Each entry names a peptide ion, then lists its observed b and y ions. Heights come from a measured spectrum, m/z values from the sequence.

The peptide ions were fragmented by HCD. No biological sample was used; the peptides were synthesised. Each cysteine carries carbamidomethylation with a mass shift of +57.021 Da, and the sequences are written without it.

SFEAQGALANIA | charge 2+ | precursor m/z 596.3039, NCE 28
203.139:681 y2;235.108:813 b2;
364.150:506 b3;388.219:121 y4;
435.187:330 b4;563.246:337 b5;
691.305:463 b7;804.389:623 b8;
875.426:645 b9;989.469:1000 b10

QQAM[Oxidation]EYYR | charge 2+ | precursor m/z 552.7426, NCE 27
175.119:302 y1;257.124:210 b2;
328.162:52 b3;338.182:492 y2;
389.165:161 y5(2+);424.684:421 y6(2+);
488.713:20 y7(2+);501.246:601 y3;
630.288:877 y4;777.324:494 y5;
848.361:1000 y6;976.419:63 y7

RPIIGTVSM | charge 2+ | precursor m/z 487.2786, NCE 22
150.058:283 y1;237.090:793 y2;
254.161:12 b2;319.703:20 b6(2+);
336.159:37 y3;367.245:30 b3;
369.237:56 b7(2+);412.753:250 b8(2+);
480.329:70 b4;494.228:18 y5;
537.351:19 b5;607.312:22 y6;
638.398:170 b6;737.467:1000 b7;
824.499:408 b8

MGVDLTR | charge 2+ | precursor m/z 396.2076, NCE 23
175.119:23 y1;189.069:256 b2;
276.167:42 y2;288.138:62 b3;
302.177:32 y5(2+);389.251:113 y3;
403.165:25 b4;504.278:416 y4;
516.249:2 b5;603.346:236 y5;
660.367:1000 y6

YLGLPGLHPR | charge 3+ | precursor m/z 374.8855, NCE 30
175.119:38 y1;205.119:26 y3(2+);
261.661:21 y4(2+);272.172:194 y2;
277.155:31 b2;290.172:54 y5(2+);
334.176:18 b3;338.698:1000 y6(2+);
395.240:13 y7(2+);409.231:147 y3;
423.751:6 y8(2+);522.315:80 y4;
579.336:330 y5;676.389:499 y6;
789.473:5 y7;846.494:19 y8